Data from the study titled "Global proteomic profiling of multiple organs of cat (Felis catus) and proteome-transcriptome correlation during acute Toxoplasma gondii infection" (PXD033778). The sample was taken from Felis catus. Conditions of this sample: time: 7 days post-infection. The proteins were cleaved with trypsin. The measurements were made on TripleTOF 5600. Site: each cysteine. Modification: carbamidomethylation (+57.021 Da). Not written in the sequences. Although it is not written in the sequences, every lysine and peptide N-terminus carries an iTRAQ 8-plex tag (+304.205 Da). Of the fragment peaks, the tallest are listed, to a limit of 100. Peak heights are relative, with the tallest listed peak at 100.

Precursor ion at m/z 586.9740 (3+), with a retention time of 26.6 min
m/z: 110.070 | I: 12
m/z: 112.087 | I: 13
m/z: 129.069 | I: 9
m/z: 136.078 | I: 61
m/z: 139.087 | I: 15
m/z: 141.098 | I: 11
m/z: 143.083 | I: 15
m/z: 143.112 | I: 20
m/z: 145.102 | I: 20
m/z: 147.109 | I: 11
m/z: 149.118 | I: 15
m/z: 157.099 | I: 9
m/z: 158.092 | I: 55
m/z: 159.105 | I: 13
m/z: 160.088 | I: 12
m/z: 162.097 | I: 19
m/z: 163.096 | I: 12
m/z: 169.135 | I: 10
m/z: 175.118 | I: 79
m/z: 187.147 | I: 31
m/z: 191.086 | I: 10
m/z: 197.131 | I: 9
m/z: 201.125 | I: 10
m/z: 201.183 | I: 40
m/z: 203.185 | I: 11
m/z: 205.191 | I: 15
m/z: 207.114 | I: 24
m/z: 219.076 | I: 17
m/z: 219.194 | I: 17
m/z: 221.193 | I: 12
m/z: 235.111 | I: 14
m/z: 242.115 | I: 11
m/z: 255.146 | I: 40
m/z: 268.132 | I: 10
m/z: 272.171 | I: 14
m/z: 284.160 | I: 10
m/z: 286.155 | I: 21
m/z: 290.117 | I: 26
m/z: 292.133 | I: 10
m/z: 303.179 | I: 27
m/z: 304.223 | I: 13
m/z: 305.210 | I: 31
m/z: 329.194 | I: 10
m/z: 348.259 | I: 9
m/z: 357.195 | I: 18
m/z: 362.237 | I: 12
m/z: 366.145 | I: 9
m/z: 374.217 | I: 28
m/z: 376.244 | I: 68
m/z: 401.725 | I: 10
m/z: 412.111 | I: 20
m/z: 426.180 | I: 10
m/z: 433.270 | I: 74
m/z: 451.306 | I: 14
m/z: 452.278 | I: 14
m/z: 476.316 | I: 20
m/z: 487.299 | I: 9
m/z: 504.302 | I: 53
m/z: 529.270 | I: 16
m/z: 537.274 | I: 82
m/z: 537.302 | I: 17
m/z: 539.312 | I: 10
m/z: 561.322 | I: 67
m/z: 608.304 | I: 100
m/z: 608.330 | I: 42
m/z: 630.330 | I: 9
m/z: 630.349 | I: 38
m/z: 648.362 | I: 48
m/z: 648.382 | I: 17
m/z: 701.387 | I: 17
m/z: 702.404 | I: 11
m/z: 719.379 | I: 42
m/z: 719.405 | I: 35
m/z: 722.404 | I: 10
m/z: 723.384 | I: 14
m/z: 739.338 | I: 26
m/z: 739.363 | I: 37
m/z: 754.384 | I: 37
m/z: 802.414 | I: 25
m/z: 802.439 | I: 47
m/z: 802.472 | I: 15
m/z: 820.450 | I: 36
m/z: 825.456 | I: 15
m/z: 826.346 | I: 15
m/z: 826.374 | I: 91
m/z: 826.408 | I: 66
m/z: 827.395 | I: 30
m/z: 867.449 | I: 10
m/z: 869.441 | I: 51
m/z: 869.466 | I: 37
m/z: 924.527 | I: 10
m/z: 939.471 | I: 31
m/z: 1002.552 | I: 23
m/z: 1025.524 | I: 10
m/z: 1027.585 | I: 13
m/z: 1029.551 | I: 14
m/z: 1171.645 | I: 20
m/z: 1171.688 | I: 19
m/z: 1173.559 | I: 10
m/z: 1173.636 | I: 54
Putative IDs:
1. AGAGSATLSMAYAGAR	0.99
Molecular formula: C67[13C]7H123N22[15N]O24S | Mass error: -2.0 ppm | Explained intensity: 49% | Cleavages seen: 14 of 15 | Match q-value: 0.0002 | Protein match: Malate dehydrogenase, mitochondrial (MDH2, K0J107) | Position in protein: 242-257 | Organism: Felis catus | Observed mass: 1757.900 Da | Residues the ladder does not order: G14-A15
Identified fragments: y1+ (175.118), y3+ (303.179), y4+ (374.217), y5+ (537.274), y6+ (608.304), y7+ (739.363), y8+ (826.374), y9+ (939.471), b1+ (376.244), b2+ (433.270), b3+ (504.302), b4+ (561.322), b5+ (648.362), b6+ (719.405), b7+ (820.450), y1-NH3+ (158.092), y3-NH3+ (286.155), b5-H2O+ (630.349), b6-H2O+ (701.387), b7-H2O+ (802.439), b9-H2O+ (1002.552), a1+ (348.259), a3+ (476.316), internal LS (201.125), internal SMA (290.117), internal MAY (366.145), imm R-NH3 (112.087), imm Y (136.078), whole tag (305.210)